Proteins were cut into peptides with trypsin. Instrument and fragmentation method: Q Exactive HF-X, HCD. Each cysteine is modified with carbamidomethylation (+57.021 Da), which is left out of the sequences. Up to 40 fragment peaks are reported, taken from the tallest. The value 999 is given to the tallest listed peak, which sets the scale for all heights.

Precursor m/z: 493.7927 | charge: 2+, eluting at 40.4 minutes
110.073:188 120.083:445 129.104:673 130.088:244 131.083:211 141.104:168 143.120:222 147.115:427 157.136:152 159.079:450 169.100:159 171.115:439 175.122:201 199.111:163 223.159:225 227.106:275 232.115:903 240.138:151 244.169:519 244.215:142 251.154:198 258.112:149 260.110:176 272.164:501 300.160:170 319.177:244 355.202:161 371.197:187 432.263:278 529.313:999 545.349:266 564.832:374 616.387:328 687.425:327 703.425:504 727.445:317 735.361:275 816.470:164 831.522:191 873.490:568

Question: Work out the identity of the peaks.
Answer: 175.12 -> y1 | 319.18 -> y3 | 432.26 -> y4 | 545.35 -> y5 | 616.39 -> y6 | 687.43 -> y7 | 816.47 -> y8 | 873.49 -> y9 | 171.12 -> b2 | 300.16 -> b3 | 371.20 -> b4 | 143.12 -> a2 | 272.16 -> a3 | 258.11 -> internal-GEA

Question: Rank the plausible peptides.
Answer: IGEAALIGSR
Assignment confidence: 99%

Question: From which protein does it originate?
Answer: Fatty acid-binding protein DegV (BTBSAS_20165, A0A1D2LSL7, Brochothrix thermosphacta), residues 72 to 81.

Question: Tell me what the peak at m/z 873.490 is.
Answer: What appears at m/z 873.490 is y9, namely the last 9 residues (GEAALIGSR), charge 1+.